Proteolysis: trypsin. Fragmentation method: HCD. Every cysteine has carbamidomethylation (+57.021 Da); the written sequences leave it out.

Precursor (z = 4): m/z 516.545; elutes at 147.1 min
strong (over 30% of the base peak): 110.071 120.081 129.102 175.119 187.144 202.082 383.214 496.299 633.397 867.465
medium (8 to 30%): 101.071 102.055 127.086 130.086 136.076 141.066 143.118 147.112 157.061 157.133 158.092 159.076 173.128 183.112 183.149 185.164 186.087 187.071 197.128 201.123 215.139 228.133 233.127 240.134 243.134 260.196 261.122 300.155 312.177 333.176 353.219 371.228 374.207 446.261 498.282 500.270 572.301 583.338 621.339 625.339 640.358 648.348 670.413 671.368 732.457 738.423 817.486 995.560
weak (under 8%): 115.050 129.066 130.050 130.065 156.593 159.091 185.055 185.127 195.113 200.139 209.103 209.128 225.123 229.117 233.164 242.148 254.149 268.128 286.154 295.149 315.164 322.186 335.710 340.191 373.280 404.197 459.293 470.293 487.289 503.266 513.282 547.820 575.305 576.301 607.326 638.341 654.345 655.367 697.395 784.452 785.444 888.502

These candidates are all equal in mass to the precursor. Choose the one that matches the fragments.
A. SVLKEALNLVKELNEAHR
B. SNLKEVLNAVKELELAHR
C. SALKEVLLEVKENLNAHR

SNLKEVLNAVKELELAHR, labeled B.

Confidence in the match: high
Annotated peaks:
102.06: immonium E
110.07: immonium H
156.59: y2^2+
158.09: y1-NH3
175.12: y1
185.06: b2-NH3
202.08: b2
295.15: y2-NH3
312.18: y2
315.16: b3
322.19: int. LAH
353.22: int. LKE-H2O
371.23: int. LKE
383.21: y3
470.29: int. LKEV
496.30: y4
498.28: y8^2+
500.27: int. KELE
547.82: y9^2+
572.30: b5
583.34: y10^2+
607.33: y5-H2O
625.34: y5
640.36: y11^2+
654.35: b6-NH3
671.37: b6
738.42: y6
784.45: b7
867.47: y7
995.56: y8